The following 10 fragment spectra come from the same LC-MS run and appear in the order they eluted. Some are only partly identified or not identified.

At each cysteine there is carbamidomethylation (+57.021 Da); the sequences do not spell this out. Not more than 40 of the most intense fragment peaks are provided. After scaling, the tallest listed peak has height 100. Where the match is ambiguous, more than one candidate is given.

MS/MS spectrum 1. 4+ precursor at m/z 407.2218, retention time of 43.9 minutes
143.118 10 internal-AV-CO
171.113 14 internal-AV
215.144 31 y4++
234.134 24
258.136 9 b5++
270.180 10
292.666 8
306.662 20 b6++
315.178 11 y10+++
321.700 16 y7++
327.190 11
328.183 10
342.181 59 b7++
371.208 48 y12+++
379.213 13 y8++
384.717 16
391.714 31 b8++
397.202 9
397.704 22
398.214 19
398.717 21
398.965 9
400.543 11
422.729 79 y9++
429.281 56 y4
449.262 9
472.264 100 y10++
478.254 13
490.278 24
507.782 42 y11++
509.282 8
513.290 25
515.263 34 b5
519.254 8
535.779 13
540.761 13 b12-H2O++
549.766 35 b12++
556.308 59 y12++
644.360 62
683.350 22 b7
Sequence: TGKPMPAVSN[+0.9840]GGVPGKK [98%]

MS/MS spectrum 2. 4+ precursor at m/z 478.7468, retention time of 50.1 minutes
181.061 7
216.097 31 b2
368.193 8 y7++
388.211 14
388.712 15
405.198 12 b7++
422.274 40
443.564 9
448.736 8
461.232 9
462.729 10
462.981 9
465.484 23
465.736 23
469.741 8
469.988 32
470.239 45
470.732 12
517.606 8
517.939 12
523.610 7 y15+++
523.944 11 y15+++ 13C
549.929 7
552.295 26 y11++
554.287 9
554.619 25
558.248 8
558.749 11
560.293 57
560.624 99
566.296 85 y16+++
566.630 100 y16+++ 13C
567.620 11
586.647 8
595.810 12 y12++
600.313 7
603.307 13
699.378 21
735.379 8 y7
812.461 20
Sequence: SQQQLHSPALSPAHS[+27.9949]PAK [35%]

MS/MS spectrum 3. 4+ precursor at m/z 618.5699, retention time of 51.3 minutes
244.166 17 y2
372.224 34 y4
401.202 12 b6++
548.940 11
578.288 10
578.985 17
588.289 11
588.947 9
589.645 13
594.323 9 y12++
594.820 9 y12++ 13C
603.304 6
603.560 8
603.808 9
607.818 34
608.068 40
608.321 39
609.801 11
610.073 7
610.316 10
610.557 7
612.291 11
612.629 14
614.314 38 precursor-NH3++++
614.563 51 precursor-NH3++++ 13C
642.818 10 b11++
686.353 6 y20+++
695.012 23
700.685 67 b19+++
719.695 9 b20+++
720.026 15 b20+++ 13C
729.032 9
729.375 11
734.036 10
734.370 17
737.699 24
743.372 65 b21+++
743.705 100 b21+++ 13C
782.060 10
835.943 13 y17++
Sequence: [+43.0058]-RSQTERPVTADRASVVSTDGAPK [30%]

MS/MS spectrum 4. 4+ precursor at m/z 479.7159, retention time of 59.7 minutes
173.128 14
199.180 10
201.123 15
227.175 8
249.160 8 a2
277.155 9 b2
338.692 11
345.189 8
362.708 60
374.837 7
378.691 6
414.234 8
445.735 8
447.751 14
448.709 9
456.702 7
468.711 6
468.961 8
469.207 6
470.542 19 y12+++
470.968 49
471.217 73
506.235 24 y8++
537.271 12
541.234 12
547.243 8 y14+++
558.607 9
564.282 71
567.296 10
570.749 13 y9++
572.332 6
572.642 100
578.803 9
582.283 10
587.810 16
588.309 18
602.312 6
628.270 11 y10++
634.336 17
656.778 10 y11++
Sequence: YLETPGDEN[+0.9840]EHAHFQK [65%]; else YLETPGDENEHAHFQ[+0.9840]K [10%]
Localization is not certain.

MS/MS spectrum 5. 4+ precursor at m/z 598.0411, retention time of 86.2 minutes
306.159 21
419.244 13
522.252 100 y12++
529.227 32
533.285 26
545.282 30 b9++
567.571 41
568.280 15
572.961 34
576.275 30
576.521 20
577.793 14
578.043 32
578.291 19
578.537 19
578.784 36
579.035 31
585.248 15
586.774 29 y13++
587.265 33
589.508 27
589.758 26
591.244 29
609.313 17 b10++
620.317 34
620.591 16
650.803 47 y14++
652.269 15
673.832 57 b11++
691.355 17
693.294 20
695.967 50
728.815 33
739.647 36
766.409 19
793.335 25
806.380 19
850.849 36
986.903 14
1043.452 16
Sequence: N[+0.9840]GIERYELLQEPGGGGGSGEGRR [50%]

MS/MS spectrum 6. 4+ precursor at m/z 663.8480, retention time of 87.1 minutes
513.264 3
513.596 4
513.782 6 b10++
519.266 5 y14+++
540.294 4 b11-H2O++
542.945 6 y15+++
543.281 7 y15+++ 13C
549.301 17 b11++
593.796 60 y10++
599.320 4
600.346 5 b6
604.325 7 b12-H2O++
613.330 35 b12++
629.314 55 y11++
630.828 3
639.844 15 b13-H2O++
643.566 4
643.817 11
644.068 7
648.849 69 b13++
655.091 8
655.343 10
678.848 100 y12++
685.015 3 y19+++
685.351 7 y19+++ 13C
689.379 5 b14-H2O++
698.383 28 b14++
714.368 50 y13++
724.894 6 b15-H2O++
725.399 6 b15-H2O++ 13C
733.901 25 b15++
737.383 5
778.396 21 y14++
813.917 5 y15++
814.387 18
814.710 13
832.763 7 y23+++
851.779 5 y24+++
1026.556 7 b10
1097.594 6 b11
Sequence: VGSSLRPSLEAQAVAPSAEW[+31.9898]SKPPR [35%]

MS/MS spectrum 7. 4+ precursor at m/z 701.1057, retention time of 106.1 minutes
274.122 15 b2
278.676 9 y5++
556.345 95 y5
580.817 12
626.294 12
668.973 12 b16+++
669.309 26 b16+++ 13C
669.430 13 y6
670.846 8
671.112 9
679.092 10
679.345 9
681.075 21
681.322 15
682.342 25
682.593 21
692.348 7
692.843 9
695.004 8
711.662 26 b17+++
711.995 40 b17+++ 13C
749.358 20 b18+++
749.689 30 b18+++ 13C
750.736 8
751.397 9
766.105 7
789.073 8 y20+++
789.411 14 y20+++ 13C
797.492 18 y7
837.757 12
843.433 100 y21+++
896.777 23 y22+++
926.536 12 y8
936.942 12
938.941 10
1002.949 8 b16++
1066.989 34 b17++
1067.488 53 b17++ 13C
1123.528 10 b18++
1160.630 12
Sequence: LCYNSN[+0.9840]HENLKPQYLEQLPAQLK [25%]; else LCYN[+0.9840]SNHENLKPQYLEQLPAQLK [25%]; else LCYNSNHEN[+0.9840]LKPQYLEQLPAQLK [25%]; else LCYNSNHENLKPQ[+0.9840]YLEQLPAQLK [5%]
Localization is not certain.

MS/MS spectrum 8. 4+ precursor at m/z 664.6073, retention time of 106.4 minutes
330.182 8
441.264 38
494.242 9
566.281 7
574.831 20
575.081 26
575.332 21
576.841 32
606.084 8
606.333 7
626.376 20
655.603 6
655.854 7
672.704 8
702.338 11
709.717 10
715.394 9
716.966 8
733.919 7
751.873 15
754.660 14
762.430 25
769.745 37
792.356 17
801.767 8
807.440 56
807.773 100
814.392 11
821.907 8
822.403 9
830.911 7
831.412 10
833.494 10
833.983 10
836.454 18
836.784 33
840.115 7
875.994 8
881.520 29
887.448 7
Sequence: unassigned

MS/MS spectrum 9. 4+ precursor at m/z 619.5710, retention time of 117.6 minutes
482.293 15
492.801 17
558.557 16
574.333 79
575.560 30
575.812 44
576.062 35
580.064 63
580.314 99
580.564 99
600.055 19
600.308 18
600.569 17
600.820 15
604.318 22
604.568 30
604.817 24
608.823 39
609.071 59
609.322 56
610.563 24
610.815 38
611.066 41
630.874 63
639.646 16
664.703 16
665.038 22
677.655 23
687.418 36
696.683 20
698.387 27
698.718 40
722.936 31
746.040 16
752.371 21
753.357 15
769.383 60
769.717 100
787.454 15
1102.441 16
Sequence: unknown

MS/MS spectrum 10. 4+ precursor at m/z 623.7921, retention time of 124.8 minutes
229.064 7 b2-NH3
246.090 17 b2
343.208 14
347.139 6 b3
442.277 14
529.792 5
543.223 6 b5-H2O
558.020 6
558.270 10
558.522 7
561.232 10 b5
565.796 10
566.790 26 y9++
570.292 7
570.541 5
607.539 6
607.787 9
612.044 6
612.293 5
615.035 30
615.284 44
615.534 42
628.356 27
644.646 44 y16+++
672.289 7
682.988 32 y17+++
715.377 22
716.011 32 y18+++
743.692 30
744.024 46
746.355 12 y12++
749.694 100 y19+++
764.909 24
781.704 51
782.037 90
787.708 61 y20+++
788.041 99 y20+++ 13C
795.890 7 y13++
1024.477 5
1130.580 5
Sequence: MNTVDFGHVTEEWRDLQSAEK [90%]

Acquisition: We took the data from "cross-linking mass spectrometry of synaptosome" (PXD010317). organism=Mus musculus. Sample conditions: run type: fraction series; strain: C57BL/6; material: hippocampus; extract: synaptosome fraction; treatment: DSSO cross-linking; fraction: SCX fraction 17. Proteins were proteolysed with trypsin. Run on LTQ Orbitrap Elite, fragmented with CID.